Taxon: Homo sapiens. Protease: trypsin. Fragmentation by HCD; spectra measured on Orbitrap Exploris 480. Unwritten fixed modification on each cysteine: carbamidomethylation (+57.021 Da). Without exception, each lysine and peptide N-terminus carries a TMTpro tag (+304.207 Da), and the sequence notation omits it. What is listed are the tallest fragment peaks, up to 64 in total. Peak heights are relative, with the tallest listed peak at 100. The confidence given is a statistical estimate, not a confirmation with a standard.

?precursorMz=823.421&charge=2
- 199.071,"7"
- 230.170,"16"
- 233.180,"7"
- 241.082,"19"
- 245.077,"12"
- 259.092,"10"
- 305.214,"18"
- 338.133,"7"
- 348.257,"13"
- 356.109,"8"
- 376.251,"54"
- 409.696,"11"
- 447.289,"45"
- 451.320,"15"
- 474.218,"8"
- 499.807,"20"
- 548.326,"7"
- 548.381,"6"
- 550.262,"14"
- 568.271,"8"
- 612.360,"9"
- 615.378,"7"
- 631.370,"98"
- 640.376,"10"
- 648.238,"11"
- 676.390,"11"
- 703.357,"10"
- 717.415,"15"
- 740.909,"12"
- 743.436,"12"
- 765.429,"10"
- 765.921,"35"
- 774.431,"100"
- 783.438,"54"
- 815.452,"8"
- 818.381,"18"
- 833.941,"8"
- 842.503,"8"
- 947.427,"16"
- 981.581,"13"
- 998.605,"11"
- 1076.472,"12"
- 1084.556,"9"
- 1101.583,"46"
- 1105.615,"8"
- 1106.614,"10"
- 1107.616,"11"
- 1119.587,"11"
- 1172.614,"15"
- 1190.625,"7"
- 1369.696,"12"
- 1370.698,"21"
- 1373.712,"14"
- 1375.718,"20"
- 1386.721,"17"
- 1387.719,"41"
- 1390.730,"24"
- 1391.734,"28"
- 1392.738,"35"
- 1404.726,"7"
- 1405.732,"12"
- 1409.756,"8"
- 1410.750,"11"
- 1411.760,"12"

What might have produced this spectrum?
AAPAQVRPPS[+79.9663]PGN (0.99)

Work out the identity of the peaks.
y6 648.238, b1 376.251, b2 447.289, b4 615.378, b5 743.436, b6 842.503, b7 998.605, b7^2 499.807, y6-H3PO4 550.262, y11-H3PO4 1101.583, y12-H3PO4 1172.614, b7-NH3 981.581, b10-H3PO4^2 631.370, a1 348.257, p-H3PO4^2 774.431, tag ion 305.214

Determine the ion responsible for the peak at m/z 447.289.
The peak at m/z 447.289 belongs to b2, i.e. the first 2 residues (AA), charge 1+.

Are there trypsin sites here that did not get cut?
There are none.

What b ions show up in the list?
b1, b2, b4, b5, b6 and b7.